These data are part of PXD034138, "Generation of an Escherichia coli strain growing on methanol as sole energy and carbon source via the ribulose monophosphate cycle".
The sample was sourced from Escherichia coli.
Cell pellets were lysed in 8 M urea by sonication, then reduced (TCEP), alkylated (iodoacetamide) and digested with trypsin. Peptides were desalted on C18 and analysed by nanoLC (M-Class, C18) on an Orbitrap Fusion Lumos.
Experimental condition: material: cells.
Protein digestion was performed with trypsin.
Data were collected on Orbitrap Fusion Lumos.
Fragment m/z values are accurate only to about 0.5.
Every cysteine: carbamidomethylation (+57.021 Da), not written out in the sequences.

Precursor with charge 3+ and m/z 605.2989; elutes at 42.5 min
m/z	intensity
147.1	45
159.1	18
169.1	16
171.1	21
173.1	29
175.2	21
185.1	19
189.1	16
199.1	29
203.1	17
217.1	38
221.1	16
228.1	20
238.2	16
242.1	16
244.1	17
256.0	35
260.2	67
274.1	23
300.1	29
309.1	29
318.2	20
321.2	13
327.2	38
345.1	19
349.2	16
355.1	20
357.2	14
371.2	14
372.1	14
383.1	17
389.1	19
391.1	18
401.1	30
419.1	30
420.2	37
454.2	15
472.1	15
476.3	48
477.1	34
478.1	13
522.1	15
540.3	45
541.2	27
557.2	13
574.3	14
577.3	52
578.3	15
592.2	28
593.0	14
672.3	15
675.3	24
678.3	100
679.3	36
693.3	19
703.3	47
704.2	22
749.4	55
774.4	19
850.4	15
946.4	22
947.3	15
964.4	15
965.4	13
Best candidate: EGSVKGYAGDTATTSEIK
Estimated probability: 99%
Modifications: none
Error: +0.4 ppm
Bond coverage: 9 of 17
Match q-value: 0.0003
Protein match: Osmotically-inducible protein Y (osmY, P0AFH8)
Protein positions: 126-143
Observed mass: 1812.875 Da
Residues whose order the peaks leave open: E1-S3, V4-D10
Labelled peaks: y1 (147.1), a2 (159.1), b3-H2O (256.0), y2 (260.2), b3 (274.1), a4 (345.1), b4-H2O (355.1), y3-H2O (371.2), y3 (389.1), y4 (476.3), b6-H2O (540.3), y5 (577.3), y5 iso1 (578.3), y6 (678.3), y6 iso1 (679.3), a7 (693.3), b7-H2O (703.3), b7-H2O iso1 (704.2), y7 (749.4), b8-H2O (774.4), y8 (850.4), b10 (964.4)